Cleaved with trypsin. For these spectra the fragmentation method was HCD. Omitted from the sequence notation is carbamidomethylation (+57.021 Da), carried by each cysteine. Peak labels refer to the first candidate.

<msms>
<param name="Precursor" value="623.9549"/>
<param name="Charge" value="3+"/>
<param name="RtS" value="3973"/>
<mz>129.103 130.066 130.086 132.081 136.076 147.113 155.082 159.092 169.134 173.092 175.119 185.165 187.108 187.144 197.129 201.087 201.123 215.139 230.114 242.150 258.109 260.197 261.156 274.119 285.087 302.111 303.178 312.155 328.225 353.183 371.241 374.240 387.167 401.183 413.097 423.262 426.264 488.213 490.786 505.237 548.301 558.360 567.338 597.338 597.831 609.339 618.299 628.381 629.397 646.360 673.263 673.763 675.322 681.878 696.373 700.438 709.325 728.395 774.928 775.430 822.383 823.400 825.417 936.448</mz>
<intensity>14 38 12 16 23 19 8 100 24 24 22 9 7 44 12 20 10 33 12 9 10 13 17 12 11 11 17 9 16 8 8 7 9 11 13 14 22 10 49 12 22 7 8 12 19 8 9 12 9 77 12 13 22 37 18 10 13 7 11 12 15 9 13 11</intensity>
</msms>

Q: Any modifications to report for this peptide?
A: Negative.

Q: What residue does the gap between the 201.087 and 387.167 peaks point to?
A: The interval measures 186.080 and matches tryptophan (W), residue mass 186.079.

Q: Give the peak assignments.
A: y1-H2O 129.103, y1-NH3 130.086, Imm-Y 136.076, y1 147.113, Imm-W 159.092, a2 173.092, b2 201.087, y2 260.197, b3 387.167, y3 423.262, b4 488.213, y4 609.339, y5 696.373, y6 825.417, y7-NH3 936.448

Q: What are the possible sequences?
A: AEWTQWDQESWYLK (prob. 99%)

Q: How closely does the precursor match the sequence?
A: The m/z calculates to 623.9529, so the error is +3.2 ppm.

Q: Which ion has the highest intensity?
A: The peak at m/z 159.092 is assigned to Imm-W, which represents the immonium ion of tryptophan.

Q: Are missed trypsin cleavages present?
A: No.